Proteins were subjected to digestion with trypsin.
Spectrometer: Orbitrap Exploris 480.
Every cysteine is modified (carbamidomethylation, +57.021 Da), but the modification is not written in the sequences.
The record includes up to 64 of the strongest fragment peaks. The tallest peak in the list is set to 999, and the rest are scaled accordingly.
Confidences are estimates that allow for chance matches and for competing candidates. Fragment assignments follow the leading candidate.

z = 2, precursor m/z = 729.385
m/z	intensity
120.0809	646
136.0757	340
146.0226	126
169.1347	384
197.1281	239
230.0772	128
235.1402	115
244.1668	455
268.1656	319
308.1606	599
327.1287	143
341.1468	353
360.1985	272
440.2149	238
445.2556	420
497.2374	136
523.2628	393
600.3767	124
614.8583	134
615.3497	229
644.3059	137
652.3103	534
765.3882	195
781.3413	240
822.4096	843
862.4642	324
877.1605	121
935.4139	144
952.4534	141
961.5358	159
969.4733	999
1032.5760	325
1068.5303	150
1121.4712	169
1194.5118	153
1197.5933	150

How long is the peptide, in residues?
The peptide has 14 residues.

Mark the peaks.
mz,ion
244.1668,y(2)
600.3767,y(6)
862.4642,y(8)
961.5358,y(9)
1032.5760,y(10)
614.8583,y(12)++
230.0772,b(2)
327.1287,b(3)
497.2374,b(5)
1197.5933,b(12)-NH3
268.1656,PVA internal
120.0809,immonium F

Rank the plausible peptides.
NDPVAVFDGSVIPK
How sure: 0.99
Runners-up: none found

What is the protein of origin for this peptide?
DNA, SC020 (AO090020000640, Q2U3S3, Aspergillus oryzae), residues 109 to 122.

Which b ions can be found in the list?
b2, b3 and b5.

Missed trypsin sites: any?
It has none.

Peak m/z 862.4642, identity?
You are looking at y(8) at m/z 862.4642, which corresponds to the last 8 residues (FDGSVIPK), charge 1+.